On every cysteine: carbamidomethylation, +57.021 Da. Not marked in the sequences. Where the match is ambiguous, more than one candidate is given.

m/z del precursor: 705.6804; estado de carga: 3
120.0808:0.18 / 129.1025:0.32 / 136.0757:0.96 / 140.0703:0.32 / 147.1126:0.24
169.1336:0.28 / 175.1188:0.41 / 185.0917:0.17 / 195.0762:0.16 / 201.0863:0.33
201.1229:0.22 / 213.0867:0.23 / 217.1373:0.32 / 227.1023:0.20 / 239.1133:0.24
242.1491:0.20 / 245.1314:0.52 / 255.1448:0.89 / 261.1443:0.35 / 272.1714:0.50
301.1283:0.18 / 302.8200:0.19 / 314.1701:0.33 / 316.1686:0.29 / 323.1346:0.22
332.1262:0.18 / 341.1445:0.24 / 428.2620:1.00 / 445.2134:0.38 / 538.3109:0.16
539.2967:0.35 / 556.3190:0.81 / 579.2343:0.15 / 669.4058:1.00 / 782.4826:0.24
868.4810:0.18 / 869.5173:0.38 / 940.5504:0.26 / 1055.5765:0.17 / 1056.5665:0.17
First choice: ETQYHTHYDASLLQGVPR (very high)
Molecular formula: C93H139N27O30
Monoisotopic mass: 2114.0181 Da
Share of listed intensity explained: 60%
Bonds covered: 9 of 17
Source protein: NADPH-dependent 7-cyano-7-deazaguanine reductase (queF, B4F2E4)
Protein positions: 18-35
Taxon: Proteus mirabilis
Observed mass: 2114.019 Da
Order taken from the database: E1-Y8, G15-V16
Assigned peaks: 136.0757 is Imm-Y; 175.1188 is y1; 201.1229 is internal-SL; 213.0867 is b2-H2O; 239.1133 is internal-HT; 242.1491 is internal-LQ; 255.1448 is y2-NH3; 272.1714 is y2; 301.1283 is internal-YH; 341.1445 is b3-H2O; 428.2620 is y4; 539.2967 is y5-NH3; 556.3190 is y5; 579.2343 is b9-H2O++; 669.4058 is y6; 782.4826 is y7; 869.5173 is y8; 940.5504 is y9; 1055.5765 is y10

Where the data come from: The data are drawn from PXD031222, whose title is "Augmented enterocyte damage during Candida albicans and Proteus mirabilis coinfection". Species listed for the study: Candida albicans and Proteus mirabilis HI4320. Experimental condition: strain: HI4320; medium: KBM cell culture medium; treatment: none (unconditioned medium); time: 5 h. The proteins underwent trypsin digestion. Mass spectrometer used: Q Exactive HF.